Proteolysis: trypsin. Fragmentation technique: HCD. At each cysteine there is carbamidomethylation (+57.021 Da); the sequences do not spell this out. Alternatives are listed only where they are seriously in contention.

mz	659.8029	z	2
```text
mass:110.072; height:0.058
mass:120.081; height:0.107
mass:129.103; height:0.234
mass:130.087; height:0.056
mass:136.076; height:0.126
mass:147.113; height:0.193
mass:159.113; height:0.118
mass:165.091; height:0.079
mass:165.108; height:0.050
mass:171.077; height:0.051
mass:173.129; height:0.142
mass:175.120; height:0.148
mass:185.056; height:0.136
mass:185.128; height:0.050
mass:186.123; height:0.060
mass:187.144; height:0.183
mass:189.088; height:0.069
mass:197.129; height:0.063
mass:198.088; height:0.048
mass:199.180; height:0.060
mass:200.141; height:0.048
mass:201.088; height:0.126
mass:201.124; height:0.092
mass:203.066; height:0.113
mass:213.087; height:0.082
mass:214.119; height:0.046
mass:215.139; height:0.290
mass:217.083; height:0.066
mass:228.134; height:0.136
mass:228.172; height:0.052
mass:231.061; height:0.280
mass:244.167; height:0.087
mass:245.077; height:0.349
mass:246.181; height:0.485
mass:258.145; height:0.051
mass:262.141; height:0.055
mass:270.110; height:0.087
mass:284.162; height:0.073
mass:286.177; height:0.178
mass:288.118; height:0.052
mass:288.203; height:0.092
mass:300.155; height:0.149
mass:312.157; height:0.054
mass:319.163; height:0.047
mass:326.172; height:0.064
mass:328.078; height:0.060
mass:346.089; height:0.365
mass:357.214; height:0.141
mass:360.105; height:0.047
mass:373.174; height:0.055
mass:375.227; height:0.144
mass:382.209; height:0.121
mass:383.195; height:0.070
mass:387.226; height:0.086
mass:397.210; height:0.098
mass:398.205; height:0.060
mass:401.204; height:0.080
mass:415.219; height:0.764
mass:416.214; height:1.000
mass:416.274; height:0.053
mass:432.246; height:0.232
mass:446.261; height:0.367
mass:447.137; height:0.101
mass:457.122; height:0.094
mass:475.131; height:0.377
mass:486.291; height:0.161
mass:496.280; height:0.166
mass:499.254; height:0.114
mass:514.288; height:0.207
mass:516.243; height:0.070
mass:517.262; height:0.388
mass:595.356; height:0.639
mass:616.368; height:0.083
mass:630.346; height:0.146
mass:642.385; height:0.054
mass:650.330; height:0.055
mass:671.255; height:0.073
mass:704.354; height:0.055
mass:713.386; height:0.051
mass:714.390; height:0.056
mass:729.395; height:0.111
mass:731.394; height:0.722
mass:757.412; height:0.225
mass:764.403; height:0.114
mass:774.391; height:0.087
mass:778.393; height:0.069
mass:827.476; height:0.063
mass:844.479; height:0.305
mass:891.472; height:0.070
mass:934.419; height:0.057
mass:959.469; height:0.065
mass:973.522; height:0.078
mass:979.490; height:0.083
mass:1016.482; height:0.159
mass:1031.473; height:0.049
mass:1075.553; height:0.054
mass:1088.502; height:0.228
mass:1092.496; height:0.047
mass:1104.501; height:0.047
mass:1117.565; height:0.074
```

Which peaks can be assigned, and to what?
y1 +K = 147.113; y2 +D = 262.141; y3 +G = 319.163; y4 +P = 416.214; y5 +T = 517.262; y6 +I = 630.346; y7 +T = 731.394; y8 +I = 844.479; y9 +E = 973.522; b2 +DD = 231.061; b3 +D = 346.089; b4 +E = 475.131; y1-H2O = 129.103; y1-NH3 = 130.087; y4-H2O = 398.205; y5-H2O = 499.254; y7-H2O = 713.386; b3-H2O = 328.078; b4-H2O = 457.122; b6-H2O = 671.255; a2 = 203.066; a4 = 447.137; PGD internal = 270.110; DDE internal = 360.105

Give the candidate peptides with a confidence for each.
DDDEITITPGDK
How sure: near certain

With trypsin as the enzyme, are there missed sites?
None were missed.

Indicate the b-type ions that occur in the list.
b2, b3 and b4.

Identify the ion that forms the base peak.
Ion: y4. m/z: 416.214. Corresponds to the last 4 residues (PGDK), charge 1+.

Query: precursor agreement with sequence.
From the calculated m/z, 659.8041, an error of -1.8 ppm follows.